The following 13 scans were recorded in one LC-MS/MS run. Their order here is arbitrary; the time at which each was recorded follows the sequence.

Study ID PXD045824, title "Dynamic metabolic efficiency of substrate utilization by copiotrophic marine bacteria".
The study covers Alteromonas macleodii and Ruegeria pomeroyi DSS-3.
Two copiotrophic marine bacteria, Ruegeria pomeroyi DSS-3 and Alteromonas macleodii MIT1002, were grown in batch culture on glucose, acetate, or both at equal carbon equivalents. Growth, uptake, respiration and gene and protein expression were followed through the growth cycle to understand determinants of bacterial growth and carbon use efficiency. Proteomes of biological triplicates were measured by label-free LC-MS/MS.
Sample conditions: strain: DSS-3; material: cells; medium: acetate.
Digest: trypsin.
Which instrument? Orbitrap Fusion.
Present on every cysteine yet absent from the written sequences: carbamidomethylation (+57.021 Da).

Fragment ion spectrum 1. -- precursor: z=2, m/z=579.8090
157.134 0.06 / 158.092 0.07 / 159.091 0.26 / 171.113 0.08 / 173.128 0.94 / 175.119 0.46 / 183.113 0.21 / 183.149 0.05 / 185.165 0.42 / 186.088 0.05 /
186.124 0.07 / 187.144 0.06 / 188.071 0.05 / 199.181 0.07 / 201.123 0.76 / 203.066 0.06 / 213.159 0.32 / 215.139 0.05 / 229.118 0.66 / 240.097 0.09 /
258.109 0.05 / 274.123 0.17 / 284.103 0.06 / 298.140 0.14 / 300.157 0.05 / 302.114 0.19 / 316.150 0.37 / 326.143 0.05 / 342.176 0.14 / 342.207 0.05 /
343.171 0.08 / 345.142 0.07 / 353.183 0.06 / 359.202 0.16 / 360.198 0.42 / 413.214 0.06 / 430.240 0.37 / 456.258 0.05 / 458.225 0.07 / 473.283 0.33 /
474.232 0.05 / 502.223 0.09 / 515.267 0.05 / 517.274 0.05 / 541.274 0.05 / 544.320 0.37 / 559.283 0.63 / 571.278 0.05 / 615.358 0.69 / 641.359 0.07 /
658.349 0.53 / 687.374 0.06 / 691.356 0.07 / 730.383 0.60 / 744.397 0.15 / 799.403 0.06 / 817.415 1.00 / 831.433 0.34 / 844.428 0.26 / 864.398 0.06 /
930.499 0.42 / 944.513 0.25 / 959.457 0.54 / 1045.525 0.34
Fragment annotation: {"y1": 175.119, "y3": 360.198, "y4": 473.283, "y5": 544.320, "y6": 615.358, "y7": 730.383, "y8": 817.415, "y9": 930.499, "y10": 1045.525, "b2": 229.118, "y1-NH3": 158.092, "y3-NH3": 343.171, "y4-NH3": 456.258, "y8-H2O": 799.403, "a2": 201.123, "int(LG)": 171.113, "int(GQ)": 186.088, "int(SD)": 203.066, "int(DAA)": 258.109, "int(SDAA)": 345.142}
Interpretation: LDLSDAALGQR
Confidence: 99%
Probably co-isolated: SIDWVEAPSR, charge 2, m/z 580.29; its peaks: b3 316.150, y3 359.202, y4 430.240, y5 559.283, y6 658.349, y7 844.428, y8 959.457
Eluted at 79.0 min

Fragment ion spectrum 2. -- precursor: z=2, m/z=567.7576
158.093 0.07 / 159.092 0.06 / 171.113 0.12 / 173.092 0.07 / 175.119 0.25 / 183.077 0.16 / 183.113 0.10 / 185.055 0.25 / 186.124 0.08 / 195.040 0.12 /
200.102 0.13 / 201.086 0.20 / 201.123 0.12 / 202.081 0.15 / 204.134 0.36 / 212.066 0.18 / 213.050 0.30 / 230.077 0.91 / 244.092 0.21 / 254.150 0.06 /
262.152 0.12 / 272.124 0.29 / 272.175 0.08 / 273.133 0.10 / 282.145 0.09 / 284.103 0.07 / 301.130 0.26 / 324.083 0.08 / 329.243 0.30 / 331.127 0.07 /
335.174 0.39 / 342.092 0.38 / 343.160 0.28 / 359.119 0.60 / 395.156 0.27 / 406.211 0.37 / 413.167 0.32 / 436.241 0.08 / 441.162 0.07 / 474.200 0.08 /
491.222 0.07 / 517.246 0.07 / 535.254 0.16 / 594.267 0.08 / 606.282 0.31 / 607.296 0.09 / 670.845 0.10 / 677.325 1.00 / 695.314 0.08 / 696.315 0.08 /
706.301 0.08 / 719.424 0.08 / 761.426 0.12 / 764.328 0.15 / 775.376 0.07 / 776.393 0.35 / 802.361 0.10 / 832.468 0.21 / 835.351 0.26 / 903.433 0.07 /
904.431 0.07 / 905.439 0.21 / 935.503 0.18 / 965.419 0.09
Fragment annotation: {"y2": 204.134, "y3": 335.174, "y4": 406.211, "y5": 535.254, "y7": 677.325, "y8": 776.393, "y9": 905.439, "b2": 230.077, "b3": 359.119, "y2-H2O": 186.124, "y5-H2O": 517.246, "b2-H2O": 212.066, "b2-NH3": 213.050, "b3-NH3": 342.092, "b4-NH3": 441.162, "a2": 202.081, "a3": 331.127, "int(VA)": 171.113, "int(AE-CO)": 173.092, "int(AE-H2O)": 183.077, "int(AE)": 201.086, "int(NE)": 244.092, "int(AAE)": 272.124, "int(NEV)": 343.160}
Interpretation: DNEVAAEAMGK
Confidence: 99%
Eluted at 53.2 min

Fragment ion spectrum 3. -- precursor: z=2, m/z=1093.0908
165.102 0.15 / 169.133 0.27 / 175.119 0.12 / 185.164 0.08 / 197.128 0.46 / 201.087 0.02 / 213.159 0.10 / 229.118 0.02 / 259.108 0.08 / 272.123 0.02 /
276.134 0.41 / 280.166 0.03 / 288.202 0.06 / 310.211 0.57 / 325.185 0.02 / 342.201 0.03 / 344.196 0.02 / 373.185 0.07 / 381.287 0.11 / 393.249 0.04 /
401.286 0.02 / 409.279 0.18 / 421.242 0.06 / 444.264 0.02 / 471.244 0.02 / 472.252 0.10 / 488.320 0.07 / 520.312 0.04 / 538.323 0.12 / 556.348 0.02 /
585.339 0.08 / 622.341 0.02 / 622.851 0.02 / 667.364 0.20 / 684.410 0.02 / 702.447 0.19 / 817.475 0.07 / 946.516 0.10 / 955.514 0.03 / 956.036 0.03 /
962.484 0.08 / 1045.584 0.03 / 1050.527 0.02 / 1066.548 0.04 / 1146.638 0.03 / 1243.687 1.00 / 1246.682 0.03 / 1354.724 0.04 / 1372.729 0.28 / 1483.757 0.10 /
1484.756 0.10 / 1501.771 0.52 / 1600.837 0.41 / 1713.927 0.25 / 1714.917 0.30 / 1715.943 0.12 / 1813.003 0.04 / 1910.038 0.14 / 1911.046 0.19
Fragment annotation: {"y1": 175.119, "y2": 288.202, "y3": 401.286, "y4": 488.320, "y6": 702.447, "y7": 817.475, "y8": 946.516, "y9": 1045.584, "y10": 1146.638, "y11": 1243.687, "y11++": 622.341, "y12": 1372.729, "y13": 1501.771, "y14": 1600.837, "y15": 1713.927, "y16": 1813.003, "y17": 1910.038, "y17++": 955.514, "b2": 276.134, "b3": 373.185, "b4": 472.252, "b5": 585.339, "b6": 684.410, "y12-H2O": 1354.724, "y13-NH3": 1484.756, "b2-NH3": 259.108, "int(PV-CO)": 169.133, "int(VL-CO)": 185.164, "int(PV)": 197.128, "int(VL)": 213.159, "int(VE)": 229.118, "int(PVL)": 310.211, "int(QPV)": 325.185, "int(LVE)": 342.201, "int(PVLV)": 409.279, "int(LVEE)": 471.244, "int(PVLVE)": 538.323, "int(PVLVEE)": 667.364, "y15 13C": 1714.917, "y17 13C": 1911.046}
Interpretation: FQPVLVEEPTVEDTISILR
Confidence: 99%
Eluted at 128.5 min

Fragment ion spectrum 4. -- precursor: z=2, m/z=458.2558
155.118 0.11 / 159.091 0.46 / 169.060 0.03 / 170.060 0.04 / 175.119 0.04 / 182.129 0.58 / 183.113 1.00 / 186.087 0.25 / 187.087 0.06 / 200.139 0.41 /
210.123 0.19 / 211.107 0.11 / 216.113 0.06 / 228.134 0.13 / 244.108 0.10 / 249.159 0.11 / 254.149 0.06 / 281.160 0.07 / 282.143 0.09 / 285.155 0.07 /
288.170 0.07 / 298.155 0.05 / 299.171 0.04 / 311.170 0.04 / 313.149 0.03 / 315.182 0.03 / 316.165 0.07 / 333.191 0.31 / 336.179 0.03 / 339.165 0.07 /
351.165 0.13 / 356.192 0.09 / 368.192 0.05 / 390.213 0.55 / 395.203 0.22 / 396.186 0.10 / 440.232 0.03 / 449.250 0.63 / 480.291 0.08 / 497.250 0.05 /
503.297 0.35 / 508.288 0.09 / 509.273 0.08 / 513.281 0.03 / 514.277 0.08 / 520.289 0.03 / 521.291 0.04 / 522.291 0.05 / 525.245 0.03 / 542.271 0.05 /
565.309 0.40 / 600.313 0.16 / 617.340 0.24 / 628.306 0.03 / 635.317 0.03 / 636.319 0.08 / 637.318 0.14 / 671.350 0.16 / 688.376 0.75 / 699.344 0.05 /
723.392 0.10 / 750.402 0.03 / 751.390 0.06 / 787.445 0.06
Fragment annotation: {"y2": 333.191, "y3": 390.213, "y4": 503.297, "y5": 617.340, "y6": 688.376, "y7": 787.445, "b2": 228.134, "b3": 299.171, "y2-H2O": 315.182, "y2-NH3": 316.165, "y5-NH3": 600.313, "y6-NH3": 671.350, "y6-NH3++": 336.179, "b2-H2O": 210.123, "b2-NH3": 211.107, "b3-H2O": 281.160, "b3-NH3": 282.143, "b4-H2O": 395.203, "b4-NH3": 396.186, "b5-H2O": 508.288, "b5-NH3": 509.273, "b6-H2O": 565.309, "b7-H2O": 751.390, "a2": 200.139, "prec-H2O++": 449.250, "int(AN)": 186.087, "int(GW-CO)": 216.113, "int(GW)": 244.108, "int(VAN)": 285.155, "int(ANLG)": 356.192, "imm W": 159.091}
Interpretation: QVANLGWK
Confidence: 99%
Eluted at 68.0 min

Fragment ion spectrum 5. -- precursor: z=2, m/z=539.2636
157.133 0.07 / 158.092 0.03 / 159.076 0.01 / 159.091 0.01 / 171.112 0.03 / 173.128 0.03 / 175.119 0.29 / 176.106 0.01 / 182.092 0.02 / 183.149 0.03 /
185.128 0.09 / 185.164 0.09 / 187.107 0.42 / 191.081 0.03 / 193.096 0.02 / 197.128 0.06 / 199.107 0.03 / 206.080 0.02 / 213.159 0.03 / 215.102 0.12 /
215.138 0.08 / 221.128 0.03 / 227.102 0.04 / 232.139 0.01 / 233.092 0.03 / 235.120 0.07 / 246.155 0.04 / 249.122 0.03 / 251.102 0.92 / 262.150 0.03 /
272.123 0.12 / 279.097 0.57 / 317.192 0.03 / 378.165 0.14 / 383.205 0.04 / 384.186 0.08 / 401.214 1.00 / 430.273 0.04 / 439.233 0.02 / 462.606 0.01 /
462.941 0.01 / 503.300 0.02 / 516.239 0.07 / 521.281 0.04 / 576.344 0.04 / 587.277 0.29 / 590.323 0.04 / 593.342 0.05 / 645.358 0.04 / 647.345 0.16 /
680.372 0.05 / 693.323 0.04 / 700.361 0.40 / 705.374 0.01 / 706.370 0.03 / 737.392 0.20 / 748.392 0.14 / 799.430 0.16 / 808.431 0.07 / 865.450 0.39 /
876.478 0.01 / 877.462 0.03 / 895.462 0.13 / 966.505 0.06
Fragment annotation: {"y1": 175.119, "y3": 401.214, "y4": 516.239, "y5": 587.277, "y6": 700.361, "y7": 799.430, "b2": 279.097, "b3": 378.165, "y1-NH3": 158.092, "y3-H2O": 383.205, "y3-NH3": 384.186, "a2": 251.102, "int(IA-CO)": 157.133, "int(IA)": 185.128, "int(VI-CO)": 185.164, "int(PE-CO)": 199.107, "int(VI)": 213.159, "int(PE)": 227.102}
Interpretation: DYVIADPER
Confidence: 99%
Eluted at 64.6 min

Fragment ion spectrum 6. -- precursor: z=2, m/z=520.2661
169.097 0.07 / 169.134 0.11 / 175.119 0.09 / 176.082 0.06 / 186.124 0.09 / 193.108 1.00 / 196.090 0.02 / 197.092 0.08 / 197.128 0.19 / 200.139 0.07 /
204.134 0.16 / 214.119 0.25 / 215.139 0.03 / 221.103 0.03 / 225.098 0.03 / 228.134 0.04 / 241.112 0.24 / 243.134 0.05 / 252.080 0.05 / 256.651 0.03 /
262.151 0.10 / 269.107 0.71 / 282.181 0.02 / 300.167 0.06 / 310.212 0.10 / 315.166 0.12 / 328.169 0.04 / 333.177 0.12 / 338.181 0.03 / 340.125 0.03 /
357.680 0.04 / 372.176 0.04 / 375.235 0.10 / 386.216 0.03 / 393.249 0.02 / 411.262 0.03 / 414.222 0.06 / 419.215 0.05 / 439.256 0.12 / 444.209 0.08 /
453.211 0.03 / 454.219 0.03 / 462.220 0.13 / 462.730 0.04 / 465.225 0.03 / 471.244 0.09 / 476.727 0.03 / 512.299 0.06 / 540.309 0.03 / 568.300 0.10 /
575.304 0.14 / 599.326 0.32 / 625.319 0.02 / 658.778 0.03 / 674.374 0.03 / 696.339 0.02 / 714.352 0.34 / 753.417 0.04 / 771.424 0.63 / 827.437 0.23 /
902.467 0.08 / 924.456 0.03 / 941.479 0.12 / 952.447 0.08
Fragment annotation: {"y2": 204.134, "y3": 333.177, "y4": 462.220, "y5": 575.304, "y6": 674.374, "y7": 771.424, "y7++": 386.216, "y8": 902.467, "b2": 269.107, "b4": 465.225, "y2-H2O": 186.124, "y3-H2O": 315.166, "y4-H2O": 444.209, "y7-H2O": 753.417, "a2": 241.112, "int(PVI)": 310.212, "int(MPV)": 328.169, "int(IEE)": 372.176, "int(PVIE)": 439.256, "int(VIEE)": 471.244, "int(PVIEE)": 568.300, "int(PVIEEG)": 625.319}
Interpretation: HMPVIEEGK
Confidence: 99%
Probably co-isolated: VNLDSHISR, charge 2, m/z 520.78; its peaks: y1 175.119, b2 214.119, y2 262.151, y3 375.235, y5 599.326, y6 714.352, y7 827.437, y8 941.479
Eluted at 47.3 min

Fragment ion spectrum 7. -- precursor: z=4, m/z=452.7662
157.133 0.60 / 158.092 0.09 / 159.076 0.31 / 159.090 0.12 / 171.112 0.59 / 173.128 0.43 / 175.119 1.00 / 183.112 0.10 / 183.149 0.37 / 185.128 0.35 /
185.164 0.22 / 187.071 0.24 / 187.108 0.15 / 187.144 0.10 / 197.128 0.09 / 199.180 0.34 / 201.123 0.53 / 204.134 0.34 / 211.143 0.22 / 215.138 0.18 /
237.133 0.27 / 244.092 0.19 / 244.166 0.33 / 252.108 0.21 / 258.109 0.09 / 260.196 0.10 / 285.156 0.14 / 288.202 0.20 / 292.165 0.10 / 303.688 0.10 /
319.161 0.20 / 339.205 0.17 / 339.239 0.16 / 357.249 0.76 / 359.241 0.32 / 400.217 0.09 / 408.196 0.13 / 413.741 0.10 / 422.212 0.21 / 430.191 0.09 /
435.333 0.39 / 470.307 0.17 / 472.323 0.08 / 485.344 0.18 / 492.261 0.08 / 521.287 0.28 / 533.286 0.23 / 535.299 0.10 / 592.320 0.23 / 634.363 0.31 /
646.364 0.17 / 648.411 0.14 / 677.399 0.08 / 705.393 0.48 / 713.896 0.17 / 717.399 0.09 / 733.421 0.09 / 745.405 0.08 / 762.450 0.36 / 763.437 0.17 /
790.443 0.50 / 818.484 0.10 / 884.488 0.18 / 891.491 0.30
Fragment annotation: {"y2": 260.196, "y3": 357.249, "y4": 485.344, "y5": 648.411, "y6": 762.450, "y7": 891.491, "b2": 171.112, "b6": 634.363, "y3-H2O": 339.239, "b13-H2O++": 717.399}
Interpretation: VAIVHNGIIENYKPIK
Confidence: 99%
Eluted at 75.5 min

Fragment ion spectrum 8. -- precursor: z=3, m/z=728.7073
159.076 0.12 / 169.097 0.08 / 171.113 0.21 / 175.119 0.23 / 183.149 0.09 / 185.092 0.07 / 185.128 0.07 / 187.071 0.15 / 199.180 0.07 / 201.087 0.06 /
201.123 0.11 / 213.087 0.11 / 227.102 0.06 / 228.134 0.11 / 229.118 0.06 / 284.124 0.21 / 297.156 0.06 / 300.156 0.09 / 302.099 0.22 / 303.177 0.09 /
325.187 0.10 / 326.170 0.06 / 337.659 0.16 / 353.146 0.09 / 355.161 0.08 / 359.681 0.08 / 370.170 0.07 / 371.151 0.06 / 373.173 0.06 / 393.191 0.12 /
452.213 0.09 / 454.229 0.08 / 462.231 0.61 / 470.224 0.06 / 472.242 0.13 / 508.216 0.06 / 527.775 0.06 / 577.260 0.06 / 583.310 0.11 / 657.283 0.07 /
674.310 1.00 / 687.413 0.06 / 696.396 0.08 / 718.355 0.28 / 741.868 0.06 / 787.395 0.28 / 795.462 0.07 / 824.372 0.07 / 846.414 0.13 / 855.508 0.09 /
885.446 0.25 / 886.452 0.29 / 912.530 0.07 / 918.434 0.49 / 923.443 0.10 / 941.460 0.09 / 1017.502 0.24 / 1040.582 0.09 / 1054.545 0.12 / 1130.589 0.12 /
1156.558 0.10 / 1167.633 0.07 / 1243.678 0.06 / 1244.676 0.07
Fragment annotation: {"y1": 175.119, "y4": 462.231, "y5": 577.260, "y6": 674.310, "y6++": 337.659, "y7": 787.395, "y8": 918.434, "y9": 1017.502, "y10": 1130.589, "y11": 1243.678, "b2": 171.113, "b3": 300.156, "b5": 472.242, "b10": 941.460, "b11": 1054.545, "b12": 1167.633, "y6-NH3": 657.283, "b5-H2O": 454.229, "b9-H2O": 824.372, "b10-H2O": 923.443, "int(TG)": 159.076, "int(AP)": 169.097, "int(PD-CO)": 185.092, "int(EG)": 187.071, "int(AE)": 201.087, "int(PD)": 213.087, "int(PE)": 227.102, "int(PEG)": 284.124, "int(LPD)": 326.170, "int(APEG)": 355.161, "int(AETA)": 373.173, "int(PEGSV)": 470.224, "int(PEGSVL)": 583.310, "y11 13C": 1244.676}
Interpretation: VAETAPEGSVLLVMLPDTGER
Confidence: 90%
Eluted at 120.4 min

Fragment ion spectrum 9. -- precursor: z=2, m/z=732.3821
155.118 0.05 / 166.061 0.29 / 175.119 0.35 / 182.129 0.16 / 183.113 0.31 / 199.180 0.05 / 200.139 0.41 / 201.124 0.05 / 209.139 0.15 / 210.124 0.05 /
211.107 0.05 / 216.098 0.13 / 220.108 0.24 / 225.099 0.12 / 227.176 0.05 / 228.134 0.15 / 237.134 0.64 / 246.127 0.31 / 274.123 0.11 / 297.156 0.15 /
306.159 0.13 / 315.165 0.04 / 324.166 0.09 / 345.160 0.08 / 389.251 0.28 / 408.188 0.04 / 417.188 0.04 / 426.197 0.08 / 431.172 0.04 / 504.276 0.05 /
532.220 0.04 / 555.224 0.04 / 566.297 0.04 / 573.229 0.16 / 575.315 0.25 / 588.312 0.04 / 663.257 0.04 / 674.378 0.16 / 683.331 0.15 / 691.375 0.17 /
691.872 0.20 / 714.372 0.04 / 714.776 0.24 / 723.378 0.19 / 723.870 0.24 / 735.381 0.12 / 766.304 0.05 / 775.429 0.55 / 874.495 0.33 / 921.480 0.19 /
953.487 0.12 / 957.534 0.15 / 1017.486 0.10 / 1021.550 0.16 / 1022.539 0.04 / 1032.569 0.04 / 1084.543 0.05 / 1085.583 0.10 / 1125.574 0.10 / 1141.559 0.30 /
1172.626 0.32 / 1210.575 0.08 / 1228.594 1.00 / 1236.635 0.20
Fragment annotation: {"y1": 175.119, "y3": 389.251, "y4": 504.276, "y5": 575.315, "y6": 674.378, "y7": 775.429, "y8": 874.495, "y11": 1236.635, "b2": 228.134, "b3": 315.165, "y9-CH4SO": 957.534, "y10-H2O++": 566.297, "y11-CH4SO": 1172.626, "b2-H2O": 210.124, "b2-NH3": 211.107, "b3-H2O": 297.156, "b4-NH3": 426.197, "b5-NH3": 573.229, "a2": 200.139, "prec-H2O++": 723.378, "prec-NH3++": 723.870}
Interpretation: QVSQM[Oxidation]VTVADLTR
Confidence: 99%
Eluted at 76.0 min

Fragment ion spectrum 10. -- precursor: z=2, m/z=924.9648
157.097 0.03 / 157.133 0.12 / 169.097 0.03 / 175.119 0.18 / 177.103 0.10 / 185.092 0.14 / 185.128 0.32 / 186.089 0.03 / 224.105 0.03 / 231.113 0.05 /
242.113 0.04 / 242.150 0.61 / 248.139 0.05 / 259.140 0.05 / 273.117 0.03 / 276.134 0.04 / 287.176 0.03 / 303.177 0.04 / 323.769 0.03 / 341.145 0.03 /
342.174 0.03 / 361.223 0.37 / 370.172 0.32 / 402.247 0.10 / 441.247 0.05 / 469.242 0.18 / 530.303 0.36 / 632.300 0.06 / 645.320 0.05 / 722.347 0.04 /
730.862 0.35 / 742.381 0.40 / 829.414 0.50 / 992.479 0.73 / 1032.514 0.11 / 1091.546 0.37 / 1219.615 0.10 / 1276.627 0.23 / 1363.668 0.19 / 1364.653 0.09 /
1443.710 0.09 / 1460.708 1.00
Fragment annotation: {"y1": 175.119, "y2": 303.177, "y3": 402.247, "y4": 530.303, "y6": 742.381, "y7": 829.414, "y8": 992.479, "y9": 1091.546, "y10": 1219.615, "y11": 1276.627, "y12": 1363.668, "y13": 1460.708, "y13++": 730.862, "b2": 185.128, "b3": 242.150, "y13-NH3++": 722.347, "a2": 157.133, "int(PS-CO)": 157.097, "int(PS)": 185.092, "int(GQ)": 186.089, "int(PSG-H2O)": 224.105, "int(PSG)": 242.113, "int(SGQ)": 273.117, "int(AGF)": 276.134, "int(PDQ)": 341.145, "int(PSGQ)": 370.172, "int(PSGQV)": 469.242, "int(PSGQVY)": 632.300}
Interpretation: IAGFPSGQVYSPDQVQR
Confidence: 99%
Eluted at 85.2 min

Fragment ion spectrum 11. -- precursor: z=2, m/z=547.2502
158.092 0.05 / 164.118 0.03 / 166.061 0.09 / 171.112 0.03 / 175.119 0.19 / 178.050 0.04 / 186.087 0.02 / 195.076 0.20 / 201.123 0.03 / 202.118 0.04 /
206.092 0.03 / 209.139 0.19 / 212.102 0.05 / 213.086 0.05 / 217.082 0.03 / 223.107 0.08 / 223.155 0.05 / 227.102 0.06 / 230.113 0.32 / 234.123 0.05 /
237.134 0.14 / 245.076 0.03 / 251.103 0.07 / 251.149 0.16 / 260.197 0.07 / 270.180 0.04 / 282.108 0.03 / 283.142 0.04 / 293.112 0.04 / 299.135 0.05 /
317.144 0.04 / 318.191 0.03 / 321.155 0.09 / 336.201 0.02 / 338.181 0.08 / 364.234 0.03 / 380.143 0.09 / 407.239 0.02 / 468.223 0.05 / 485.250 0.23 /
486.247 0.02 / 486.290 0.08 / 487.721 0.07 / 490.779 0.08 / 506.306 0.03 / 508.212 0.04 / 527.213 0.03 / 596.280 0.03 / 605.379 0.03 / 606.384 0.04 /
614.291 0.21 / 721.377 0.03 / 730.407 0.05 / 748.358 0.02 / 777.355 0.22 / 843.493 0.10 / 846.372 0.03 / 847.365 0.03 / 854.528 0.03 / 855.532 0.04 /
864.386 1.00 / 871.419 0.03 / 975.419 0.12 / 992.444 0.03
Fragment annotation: {"y1": 175.119, "y2": 338.181, "y3": 485.250, "y4": 614.291, "y5": 777.355, "y6": 864.386, "y7": 992.444, "b2": 230.113, "b3": 317.144, "y1-NH3": 158.092, "y2-NH3": 321.155, "y3-NH3": 468.223, "y4-H2O": 596.280, "y6-H2O": 846.372, "y6-NH3": 847.365, "y7-NH3": 975.419, "y7-H2O++": 487.721, "b2-H2O": 212.102, "b2-NH3": 213.086, "b3-H2O": 299.135, "a2": 202.118, "int(SY-CO)": 223.107, "int(SY)": 251.103, "int(YE)": 293.112, "int(SYE)": 380.143, "int(SYEF)": 527.213}
Interpretation: TQSYEFYR
Confidence: 99%
Probably co-isolated: HVVAVVPEIK, charge 2, m/z 545.83; its peaks: b2 237.134, y2 260.197, b3 336.201, b4 407.239, y4 486.290, b5 506.306, b6 605.379, y8 854.528
Eluted at 66.6 min

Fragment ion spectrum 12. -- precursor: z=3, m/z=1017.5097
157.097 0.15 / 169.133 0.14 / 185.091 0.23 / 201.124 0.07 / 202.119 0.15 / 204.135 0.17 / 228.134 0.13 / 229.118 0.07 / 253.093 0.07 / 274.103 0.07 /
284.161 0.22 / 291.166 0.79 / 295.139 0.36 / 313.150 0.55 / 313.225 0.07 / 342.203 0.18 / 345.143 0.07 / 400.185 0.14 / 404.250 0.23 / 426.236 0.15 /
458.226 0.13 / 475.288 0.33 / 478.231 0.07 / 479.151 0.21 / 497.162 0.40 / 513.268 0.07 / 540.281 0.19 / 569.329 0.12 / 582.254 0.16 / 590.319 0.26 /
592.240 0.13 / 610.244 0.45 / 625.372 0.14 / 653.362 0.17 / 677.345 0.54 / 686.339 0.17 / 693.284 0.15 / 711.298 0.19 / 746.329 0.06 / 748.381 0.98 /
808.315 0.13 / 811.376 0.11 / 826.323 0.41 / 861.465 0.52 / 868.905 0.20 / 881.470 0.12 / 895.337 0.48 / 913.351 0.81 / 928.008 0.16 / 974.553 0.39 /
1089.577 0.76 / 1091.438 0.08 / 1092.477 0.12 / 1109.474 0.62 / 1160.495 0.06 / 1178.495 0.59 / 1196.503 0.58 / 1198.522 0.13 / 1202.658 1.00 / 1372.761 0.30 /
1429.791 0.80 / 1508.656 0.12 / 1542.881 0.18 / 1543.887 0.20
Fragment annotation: {"y2": 204.135, "y3": 291.166, "y4": 404.250, "y5": 475.288, "y6": 590.319, "y7": 677.345, "y8": 748.381, "y9": 861.465, "y10": 974.553, "y11": 1089.577, "y12": 1202.658, "y14": 1372.761, "y15": 1429.791, "y16": 1542.881, "y19++": 928.008, "b4": 497.162, "b5": 610.244, "b6": 711.298, "b7": 826.323, "b8": 913.351, "b10": 1109.474, "b11": 1196.503, "b14": 1508.656, "b15++": 811.376, "b4-H2O": 479.151, "b5-H2O": 592.240, "b6-H2O": 693.284, "b7-H2O": 808.315, "b8-H2O": 895.337, "b11-H2O": 1178.495, "a5": 582.254, "int(SP-CO)": 157.097, "int(SP)": 185.091, "int(IS)": 201.124, "int(LGG)": 228.134, "int(DI)": 229.118, "int(DH)": 253.093, "int(ASD)": 274.103, "int(SPV)": 284.161, "int(PSQ-H2O)": 295.139, "int(PSQ)": 313.150, "int(IID)": 342.203, "int(ASDA)": 345.143, "int(SPSQ)": 400.185, "int(PSQL)": 426.236, "int(PSQLGG)": 540.281, "y16 13C": 1543.887}
Interpretation: EDHDITDSPVSPSQLGGIIDLIASDAISGK
Confidence: 99%
Eluted at 147.1 min

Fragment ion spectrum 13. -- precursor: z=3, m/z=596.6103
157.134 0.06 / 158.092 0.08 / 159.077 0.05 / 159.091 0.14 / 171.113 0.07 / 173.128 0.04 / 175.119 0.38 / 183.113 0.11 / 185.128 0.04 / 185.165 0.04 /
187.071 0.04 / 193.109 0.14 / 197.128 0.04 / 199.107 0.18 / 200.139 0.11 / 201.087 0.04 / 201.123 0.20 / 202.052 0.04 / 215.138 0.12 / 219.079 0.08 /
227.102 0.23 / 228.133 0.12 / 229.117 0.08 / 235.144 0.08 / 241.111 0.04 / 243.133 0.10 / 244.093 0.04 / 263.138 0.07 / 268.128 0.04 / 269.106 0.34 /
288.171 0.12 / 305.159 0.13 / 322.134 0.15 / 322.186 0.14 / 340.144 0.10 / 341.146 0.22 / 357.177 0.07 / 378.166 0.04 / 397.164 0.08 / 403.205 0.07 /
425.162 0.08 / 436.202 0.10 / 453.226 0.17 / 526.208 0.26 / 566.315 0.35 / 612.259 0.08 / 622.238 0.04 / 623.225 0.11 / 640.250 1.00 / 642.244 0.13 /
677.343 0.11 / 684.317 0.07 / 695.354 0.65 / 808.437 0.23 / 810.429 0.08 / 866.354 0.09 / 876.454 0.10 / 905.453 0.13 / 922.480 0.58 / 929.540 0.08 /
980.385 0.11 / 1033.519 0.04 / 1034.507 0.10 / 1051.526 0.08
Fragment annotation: {"y1": 175.119, "y2": 322.186, "y3": 453.226, "y4": 566.315, "y5": 695.354, "y6": 808.437, "y7": 922.480, "y8": 1051.526, "b2": 269.106, "b3": 340.144, "b4": 397.164, "b5": 526.208, "b6": 640.250, "b8": 866.354, "b9": 980.385, "y1-NH3": 158.092, "y2-NH3": 305.159, "y3-NH3": 436.202, "y5-H2O": 677.343, "y7-NH3": 905.453, "y8-H2O": 1033.519, "y8-NH3": 1034.507, "b3-H2O": 322.134, "b6-H2O": 622.238, "b6-NH3": 623.225, "b8-NH3++": 425.162, "a2": 241.111, "a6": 612.259, "int(GE-CO)": 159.077, "int(GE)": 187.071, "int(PE-CO)": 199.107, "int(NI-CO)": 200.139, "int(IE-CO)": 215.138, "int(PE)": 227.102, "int(NI)": 228.133, "int(IE)": 243.133, "int(EN)": 244.093, "int(ENP)": 341.146, "int(ENI)": 357.177}
Interpretation: HMAGENPENIELMFR
Confidence: 99%
Eluted at 98.9 min